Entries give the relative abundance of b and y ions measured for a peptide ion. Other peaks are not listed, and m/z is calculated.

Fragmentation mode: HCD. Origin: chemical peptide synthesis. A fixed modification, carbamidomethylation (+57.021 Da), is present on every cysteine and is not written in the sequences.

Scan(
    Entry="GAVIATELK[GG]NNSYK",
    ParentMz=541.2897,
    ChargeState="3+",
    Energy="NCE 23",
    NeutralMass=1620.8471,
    productMz=[129.07, 147.11, 228.13, 310.18, 341.22, 397.21, 412.26, 434.22, 490.76, 511.25, 555.28, 605.81, 625.29, 641.33, 697.87, 747.40, 867.43, 980.52, 1109.56, 1210.61],
    y=[8, 2, 26, 2, 7, 3, 2, 3, 5, 2, 4, 25, 10, 93, 100, 39, 7, 4, 2, 2],
    label=["b2", "y1", "b3", "y2", "b4", "y3", "b5", "y6^2", "y7^2", "y4", "y8^2", "y9^2", "y5", "y10^2", "y11^2", "y12^2", "y6", "y7", "y8", "y9"]
)

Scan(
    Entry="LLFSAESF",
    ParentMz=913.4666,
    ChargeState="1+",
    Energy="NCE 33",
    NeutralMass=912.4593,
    productMz=[166.09, 227.18, 253.12, 374.24, 382.16, 453.20, 461.28, 532.31, 540.23, 661.36, 687.30],
    y=[16, 100, 30, 18, 7, 3, 14, 11, 3, 7, 3],
    label=["y1", "b2", "y2", "b3", "y3", "y4", "b4", "b5", "y5", "b6", "y6"]
)

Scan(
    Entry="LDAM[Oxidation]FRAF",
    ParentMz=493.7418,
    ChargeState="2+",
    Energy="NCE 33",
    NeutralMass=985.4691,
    productMz=[166.09, 229.12, 237.12, 300.16, 344.17, 375.68, 379.69, 393.22, 447.19, 540.29, 687.33, 750.36, 758.37, 821.40, 873.39],
    y=[12, 77, 5, 20, 6, 2, 6, 22, 2, 91, 43, 4, 95, 2, 100],
    label=["y1", "b2", "y2", "b3", "y5^2", "b6^2", "y6^2", "y3", "b4", "y4", "y5", "b6", "y6", "b7", "y7"]
)

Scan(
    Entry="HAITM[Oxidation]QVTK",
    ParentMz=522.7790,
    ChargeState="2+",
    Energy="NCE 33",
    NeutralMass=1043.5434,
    productMz=[147.11, 209.10, 248.16, 285.64, 322.19, 347.23, 349.67, 423.24, 449.73, 475.29, 570.27, 622.32, 698.33, 723.37, 797.40, 836.45, 898.45, 907.49],
    y=[57, 100, 39, 3, 18, 11, 7, 5, 9, 7, 13, 7, 25, 23, 12, 46, 4, 35],
    label=["y1", "b2", "y2", "b5^2", "b3", "y3", "b6^2", "b4", "b8^2", "y4", "b5", "y5", "b6", "y6", "b7", "y7", "b8", "y8"]
)

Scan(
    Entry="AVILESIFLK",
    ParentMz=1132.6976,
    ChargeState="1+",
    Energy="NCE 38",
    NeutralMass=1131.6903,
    productMz=[147.11, 171.11, 260.20, 284.20, 397.28, 407.27, 520.35, 526.32, 607.38, 613.36, 736.42, 849.51],
    y=[18, 43, 19, 100, 24, 24, 7, 13, 8, 13, 3, 2],
    label=["y1", "b2", "y2", "b3", "b4", "y3", "y4", "b5", "y5", "b6", "y6", "y7"]
)

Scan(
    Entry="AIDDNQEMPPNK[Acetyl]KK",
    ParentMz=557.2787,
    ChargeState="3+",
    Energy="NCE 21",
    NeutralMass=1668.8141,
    productMz=[185.13, 300.16, 377.23, 442.75, 628.33, 685.84, 743.35, 753.46, 786.33, 799.90],
    y=[9, 1, 4, 1, 2, 5, 100, 3, 1, 3],
    label=["b2", "b3", "y6^2", "y7^2", "y10^2", "y11^2", "y12^2", "y6", "b7", "y13^2"]
)

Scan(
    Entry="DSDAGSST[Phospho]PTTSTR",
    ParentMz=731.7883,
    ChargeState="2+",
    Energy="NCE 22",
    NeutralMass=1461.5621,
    productMz=[175.12, 203.07, 276.17, 318.09, 363.20, 389.13, 446.15, 464.25, 533.18, 537.73, 573.25, 620.22, 630.76, 662.35, 801.23, 843.36, 930.39, 1017.42, 1074.45, 1100.38, 1145.48, 1260.51],
    y=[9, 7, 11, 50, 33, 56, 38, 18, 35, 12, 42, 12, 38, 96, 14, 28, 72, 60, 100, 5, 17, 6],
    label=["y1", "b2", "y2", "b3", "y3", "b4", "b5", "y4", "b6", "y10^2", "y11^2", "b7", "y12^2", "y6", "b8", "y7", "y8", "y9", "y10", "b11", "y11", "y12"]
)

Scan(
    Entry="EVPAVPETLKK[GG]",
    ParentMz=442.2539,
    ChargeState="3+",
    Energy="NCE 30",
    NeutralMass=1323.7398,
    productMz=[229.12, 251.67, 261.16, 302.19, 326.17, 389.25, 397.21, 415.24, 464.78, 496.28, 502.33, 548.82, 603.38, 732.43, 829.48, 928.55, 999.58],
    y=[15, 2, 1, 3, 3, 33, 7, 52, 7, 6, 19, 10, 31, 13, 100, 8, 6],
    label=["b2", "y3^2", "y1", "y4^2", "b3", "y2", "b4", "y6^2", "y7^2", "b5", "y3", "y9^2", "y4", "y5", "y6", "y7", "y8"]
)

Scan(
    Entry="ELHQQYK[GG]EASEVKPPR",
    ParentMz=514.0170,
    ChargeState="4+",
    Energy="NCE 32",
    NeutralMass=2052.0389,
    productMz=[175.12, 185.12, 249.16, 272.17, 298.70, 363.22, 369.22, 380.19, 406.73, 418.90, 442.25, 473.25, 497.32, 506.77, 508.25, 596.39, 604.31, 627.84, 636.31, 642.01, 709.38, 725.43, 799.37, 812.46, 883.50, 1012.54],
    y=[10, 8, 5, 6, 12, 2, 100, 7, 9, 2, 17, 6, 24, 47, 7, 12, 15, 15, 15, 2, 4, 4, 13, 8, 5, 3],
    label=["y1", "y3^2", "y4^2", "y2", "y5^2", "y6^2", "y3", "b3", "y7^2", "y10^3", "y8^2", "y11^3", "y4", "y9^2", "b4", "y5", "y14^3", "y10^2", "b5", "y15^3", "y11^2", "y6", "b6", "y7", "y8", "y9"]
)